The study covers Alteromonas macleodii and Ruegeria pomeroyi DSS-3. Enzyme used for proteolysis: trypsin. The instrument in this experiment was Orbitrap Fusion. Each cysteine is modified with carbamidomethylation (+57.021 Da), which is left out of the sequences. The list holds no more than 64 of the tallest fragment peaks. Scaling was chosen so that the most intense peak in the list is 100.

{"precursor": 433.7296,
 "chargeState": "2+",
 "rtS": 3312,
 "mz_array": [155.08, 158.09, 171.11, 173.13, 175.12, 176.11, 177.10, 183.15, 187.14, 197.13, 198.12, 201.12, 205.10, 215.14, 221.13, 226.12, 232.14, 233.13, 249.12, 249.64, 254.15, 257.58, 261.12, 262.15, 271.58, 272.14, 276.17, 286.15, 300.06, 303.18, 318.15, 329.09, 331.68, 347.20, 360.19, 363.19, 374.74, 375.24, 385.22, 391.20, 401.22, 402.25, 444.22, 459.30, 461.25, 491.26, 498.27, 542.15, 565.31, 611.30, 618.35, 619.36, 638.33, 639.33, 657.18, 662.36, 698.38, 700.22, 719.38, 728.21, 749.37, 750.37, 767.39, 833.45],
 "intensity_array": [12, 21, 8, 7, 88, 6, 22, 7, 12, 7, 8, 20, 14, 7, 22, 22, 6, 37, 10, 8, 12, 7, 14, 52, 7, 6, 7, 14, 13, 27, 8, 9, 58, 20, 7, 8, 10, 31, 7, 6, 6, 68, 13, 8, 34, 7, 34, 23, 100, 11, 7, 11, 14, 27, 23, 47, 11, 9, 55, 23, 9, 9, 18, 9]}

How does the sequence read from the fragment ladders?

Given a precursor m/z of 433.7296 and a charge of 2+, the neutral mass equals 865.445 Da.

Starting from water plus a proton (19.018), the y series reads from the C-terminus:
y1 175.12: +156.10 = R
y2 303.18: +128.06 = Q
y3 402.25: +99.07 = V
y4 565.31: +163.06 = Y
y5 662.36: +97.05 = P
y6 719.38: +57.02 = G
Last y -> MH+ (whole peptide): 147.07 = F

FGPYVQR is the matched peptide, and its calculated mass is 865.445 Da.

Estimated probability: 99%
Assignments:
* 565.31 = y4
* 175.12 = y1
* 402.25 = y3
* 331.68 = y5++
* 719.38 = y6
* 662.36 = y5
* 233.13 = PY-CO internal
* 303.18 = y2
* 177.10 = a2
* 158.09 = y1-NH3
* 205.10 = b2
* 261.12 = PY internal
* 286.15 = y2-NH3
* 155.08 = GP internal
* 318.15 = GPY internal
* 385.22 = y3-NH3
* 360.19 = y6++